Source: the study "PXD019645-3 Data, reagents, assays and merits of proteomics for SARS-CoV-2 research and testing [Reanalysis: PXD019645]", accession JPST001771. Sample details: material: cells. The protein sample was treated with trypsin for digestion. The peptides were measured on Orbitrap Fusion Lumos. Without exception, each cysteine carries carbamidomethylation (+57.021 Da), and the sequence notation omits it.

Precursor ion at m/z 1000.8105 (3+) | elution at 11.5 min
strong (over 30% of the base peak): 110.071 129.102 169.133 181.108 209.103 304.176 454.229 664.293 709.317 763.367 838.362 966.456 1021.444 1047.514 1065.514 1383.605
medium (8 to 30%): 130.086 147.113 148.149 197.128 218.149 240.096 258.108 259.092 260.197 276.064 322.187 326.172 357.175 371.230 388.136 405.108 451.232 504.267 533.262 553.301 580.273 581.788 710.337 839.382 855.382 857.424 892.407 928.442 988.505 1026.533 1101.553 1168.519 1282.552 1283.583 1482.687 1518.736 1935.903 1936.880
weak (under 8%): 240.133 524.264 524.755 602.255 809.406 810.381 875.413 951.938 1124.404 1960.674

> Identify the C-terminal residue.
The residue is lysine (K).

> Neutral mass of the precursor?
2999.410 Da, found by subtracting 1.00728 from the m/z and multiplying the difference by 3.

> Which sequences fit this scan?
HALEEEEKVPVEQVTNFEEVCDEIK
Posterior probability: 0.99
Lower-ranked matches: -

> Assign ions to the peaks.
y1	147.113
y2	260.197
y4	504.267
y5	664.293
y6	763.367
y7	892.407
y8	1021.444
y9	1168.519
y10	1282.552
y11	1383.605
y12	1482.687
y16	1935.903
b2	209.103
b3	322.187
b4	451.232
b5	580.273
b6	709.317
b7	838.362
b8	966.456
b9	1065.514
b9(2+)	533.262
b10(2+)	581.788
b13	1518.736
b14(2+)	809.406
y1-H2O	129.102
y1-NH3	130.086
y3-H2O	371.230
b3-H2O	304.176
b9-H2O	1047.514
b9-H2O(2+)	524.264
b9-NH3(2+)	524.755
a2	181.108
int VP-CO	169.133
int VP	197.128
int EQ-H2O	240.096
int EQ	258.108
int EE	259.092
int CD	276.064
int PVE	326.172
int VEQ	357.175
int EEE	388.136
int CDE	405.108
int PVEQ	454.229
int PVEQV	553.301
Imm-H	110.071

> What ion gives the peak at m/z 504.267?
Peak at m/z 504.267, assigned y4: the last 4 residues (DEIK), charge 1+.

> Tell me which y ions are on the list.
y1, y2, y4, y5, y6, y7, y8, y9, y10, y11, y12 and y16.